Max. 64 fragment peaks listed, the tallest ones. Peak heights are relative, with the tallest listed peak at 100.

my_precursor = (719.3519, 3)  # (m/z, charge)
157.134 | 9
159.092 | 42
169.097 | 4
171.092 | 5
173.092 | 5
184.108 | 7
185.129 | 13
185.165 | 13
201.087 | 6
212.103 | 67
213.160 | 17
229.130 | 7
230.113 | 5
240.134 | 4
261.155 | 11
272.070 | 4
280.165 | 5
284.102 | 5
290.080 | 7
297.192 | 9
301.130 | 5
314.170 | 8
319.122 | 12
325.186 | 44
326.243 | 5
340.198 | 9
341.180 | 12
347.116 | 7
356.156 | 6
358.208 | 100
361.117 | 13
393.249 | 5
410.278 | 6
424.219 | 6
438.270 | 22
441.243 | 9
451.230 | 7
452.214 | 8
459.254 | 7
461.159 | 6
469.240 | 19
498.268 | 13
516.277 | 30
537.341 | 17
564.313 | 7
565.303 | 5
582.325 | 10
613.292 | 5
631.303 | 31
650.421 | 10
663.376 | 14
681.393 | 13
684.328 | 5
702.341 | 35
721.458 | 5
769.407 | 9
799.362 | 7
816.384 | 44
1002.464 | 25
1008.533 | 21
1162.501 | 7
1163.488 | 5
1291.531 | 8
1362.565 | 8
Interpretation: GSPNILVLAEC[Carbamidomethyl]WNADGTPNK [firm, 99%]
Modified residues: carbamidomethylation on C11 | Intensity explained: 89% | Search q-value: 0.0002 | Observed mass: 2155.034 Da | Stretches of unproven order: G1-N4, N19-K20
Fragment ions: y(3) (358.21), int(PN) (212.10), int(PNI) (325.19), y(8) (816.38), W immonium (159.09), y(7) (702.34), y(6) (631.30), y(5) (516.28), y(9) (1002.46), int(PNIL) (438.27), b(5) (469.24), int(PNILV) (537.34), int(LV) (213.16), b(7)-H2O (663.38), b(7) (681.39), int(LA) (185.13), int(AEC[Carbamidomethyl]) (361.12), int(LV-CO) (185.17), y(5)-H2O (498.27), y(3)-NH3 (341.18), int(C[Carbamidomethyl]W-CO) (319.12), y(2) (261.16), int(PNILVL) (650.42), b(6) (582.33), int(LA-CO) (157.13), y(4)-H2O (441.24), y(3)-H2O (340.20), int(LAE) (314.17), b(5)-NH3 (452.21), y(11) (1291.53), y(12) (1362.57), int(PN-CO) (184.11), y(10) (1162.50), int(EC[Carbamidomethyl]) (290.08), y(4) (459.25), b(5)-H2O (451.23), y(8)-NH3 (799.36), b(6)-H2O (564.31), int(C[Carbamidomethyl]W) (347.12), int(AE) (201.09), int(C[Carbamidomethyl]WN) (461.16), b(4) (356.16), b(6)-NH3 (565.30), int(ILV) (326.24), int(WN) (301.13), y(7)-H2O (684.33), y(6)-H2O (613.29), y(3)-NH3 2+ (171.09), int(AE-CO) (173.09), int(EC[Carbamidomethyl]-H2O) (272.07)

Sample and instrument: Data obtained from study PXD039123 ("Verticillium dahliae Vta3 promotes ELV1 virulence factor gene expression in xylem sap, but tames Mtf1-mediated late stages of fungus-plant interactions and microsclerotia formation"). The sample analysed here came from Verticillium dahliae JR2. The sample: strain: JR2; material: mycelium; medium: potato dextrose medium; time: 5 days growth; extract: GFP-Trap pull-down eluate. Digestion enzyme: trypsin. Data were collected on Q Exactive HF. Where isotope peaks gave a fragment's charge, it was converted to its singly charged m/z.